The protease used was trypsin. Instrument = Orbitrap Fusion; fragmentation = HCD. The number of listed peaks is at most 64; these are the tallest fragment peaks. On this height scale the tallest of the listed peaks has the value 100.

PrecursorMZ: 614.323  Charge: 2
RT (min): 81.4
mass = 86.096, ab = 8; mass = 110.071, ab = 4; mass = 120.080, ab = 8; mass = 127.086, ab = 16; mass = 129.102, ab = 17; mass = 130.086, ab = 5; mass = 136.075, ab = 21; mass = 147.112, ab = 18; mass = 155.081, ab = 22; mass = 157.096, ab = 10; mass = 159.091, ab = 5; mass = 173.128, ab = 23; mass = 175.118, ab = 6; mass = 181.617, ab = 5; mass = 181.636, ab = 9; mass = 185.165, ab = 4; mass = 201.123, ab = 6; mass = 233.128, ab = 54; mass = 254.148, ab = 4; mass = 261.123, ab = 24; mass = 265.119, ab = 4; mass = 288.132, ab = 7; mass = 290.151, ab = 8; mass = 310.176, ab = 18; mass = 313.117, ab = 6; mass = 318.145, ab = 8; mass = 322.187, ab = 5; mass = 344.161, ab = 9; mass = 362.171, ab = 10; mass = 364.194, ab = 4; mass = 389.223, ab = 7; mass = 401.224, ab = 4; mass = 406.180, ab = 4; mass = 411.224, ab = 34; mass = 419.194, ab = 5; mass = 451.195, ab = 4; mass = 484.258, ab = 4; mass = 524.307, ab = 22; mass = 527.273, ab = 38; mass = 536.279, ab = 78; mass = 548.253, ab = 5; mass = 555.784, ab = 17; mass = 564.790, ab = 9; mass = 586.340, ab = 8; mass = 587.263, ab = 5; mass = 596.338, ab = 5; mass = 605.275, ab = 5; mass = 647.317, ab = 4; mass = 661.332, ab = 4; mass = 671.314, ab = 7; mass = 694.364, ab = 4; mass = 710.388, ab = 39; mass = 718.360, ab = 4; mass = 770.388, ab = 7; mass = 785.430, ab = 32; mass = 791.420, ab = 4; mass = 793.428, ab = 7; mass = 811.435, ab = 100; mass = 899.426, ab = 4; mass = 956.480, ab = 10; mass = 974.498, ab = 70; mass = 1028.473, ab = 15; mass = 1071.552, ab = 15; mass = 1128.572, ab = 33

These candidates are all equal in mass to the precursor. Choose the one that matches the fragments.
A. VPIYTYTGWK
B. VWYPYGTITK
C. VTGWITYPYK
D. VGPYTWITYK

D, i.e. VGPYTWITYK. Tally of matched b and y ions: 3 for A, 3 for B, 5 for C and 13 for D.

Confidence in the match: very high
What each peak is: 811.435 is y(6); 536.279 is y(8)^2; 974.498 is y(7); 233.128 is PY-CO internal; 710.388 is y(5); 527.273 is y(8)-H2O^2; 411.224 is y(3); 1128.572 is y(9); 261.123 is PY internal; 155.081 is GP internal; 524.307 is y(4); 136.075 is immonium Y; 310.176 is y(2); 147.112 is y(1); 555.784 is y(9)-H2O^2; 129.102 is a(2); 127.086 is GP-CO internal; 1071.552 is y(8); 157.096 is b(2); 956.480 is y(7)-H2O; 362.171 is PYT internal; 564.790 is y(9)^2; 344.161 is PYT-H2O internal; 86.096 is immonium L/I; 318.145 is GPY internal; 793.428 is y(6)-H2O; 288.132 is TW internal; 130.086 is y(1)-NH3; 159.091 is immonium W; 419.194 is GPYT internal; 548.253 is PYTW internal; 265.119 is YT internal; 451.195 is YTW internal; 661.332 is PYTWI internal; 254.148 is b(3)
Another precursor seems to contribute: TVEEVFSDFR (2+, m/z 614.79): 175.118 is y(1); 201.123 is b(2); 322.187 is y(2); 671.314 is y(5); 770.388 is y(6); 899.426 is y(7); 1028.473 is y(8)